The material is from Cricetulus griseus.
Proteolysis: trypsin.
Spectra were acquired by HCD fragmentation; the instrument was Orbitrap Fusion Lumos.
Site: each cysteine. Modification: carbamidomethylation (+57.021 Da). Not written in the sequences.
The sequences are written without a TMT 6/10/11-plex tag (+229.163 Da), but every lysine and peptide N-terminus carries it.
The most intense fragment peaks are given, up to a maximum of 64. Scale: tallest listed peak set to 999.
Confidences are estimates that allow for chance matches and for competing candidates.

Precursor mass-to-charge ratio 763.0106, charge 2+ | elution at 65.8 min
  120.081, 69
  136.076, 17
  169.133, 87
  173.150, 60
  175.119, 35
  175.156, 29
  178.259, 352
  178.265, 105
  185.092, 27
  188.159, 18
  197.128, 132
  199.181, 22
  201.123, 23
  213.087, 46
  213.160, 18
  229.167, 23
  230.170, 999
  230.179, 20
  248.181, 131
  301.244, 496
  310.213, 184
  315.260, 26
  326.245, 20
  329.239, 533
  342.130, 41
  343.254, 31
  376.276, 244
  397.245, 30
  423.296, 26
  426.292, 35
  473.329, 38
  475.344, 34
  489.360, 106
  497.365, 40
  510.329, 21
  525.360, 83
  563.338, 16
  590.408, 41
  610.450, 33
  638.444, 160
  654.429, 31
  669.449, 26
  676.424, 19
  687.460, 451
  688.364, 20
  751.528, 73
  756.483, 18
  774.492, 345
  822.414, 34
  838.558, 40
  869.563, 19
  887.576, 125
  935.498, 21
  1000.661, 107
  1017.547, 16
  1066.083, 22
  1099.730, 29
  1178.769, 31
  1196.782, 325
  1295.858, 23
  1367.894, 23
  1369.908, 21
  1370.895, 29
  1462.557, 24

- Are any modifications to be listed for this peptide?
  Nope.

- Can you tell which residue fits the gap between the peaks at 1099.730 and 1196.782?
  A gap of 97.052 fits proline (P), residue mass 97.053.

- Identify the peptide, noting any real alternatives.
  VPVLISPTLK (confidence 0.99)

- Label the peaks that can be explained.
  230.170 = whole tag | 329.239 = b1 | 301.244 = a1 | 687.460 = y4 | 774.492 = y5 | 1196.782 = y9 | 376.276 = y1 | 310.213 = int. PVL | 638.444 = b4 | 197.128 = int. PV | 887.576 = y6 | 1000.661 = y7 | 489.360 = y2 | 169.133 = int. PV-CO | 525.360 = b3 | 751.528 = b5 | 590.408 = y3 | 838.558 = b6 | 497.365 = a3 | 426.292 = b2 | 610.450 = a4 | 1178.769 = y9-H2O | 1099.730 = y8 | 185.092 = int. SP | 423.296 = int. PVLI | 669.449 = y4-H2O | 201.123 = int. IS | 510.329 = int. PVLIS | 326.245 = int. VLI | 869.563 = y6-H2O | 756.483 = y5-H2O | 213.160 = int. VL

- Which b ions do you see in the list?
  b1, b2, b3, b4, b5 and b6.

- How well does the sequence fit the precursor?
  Error in ppm: +0.7 (calculated m/z 763.0101).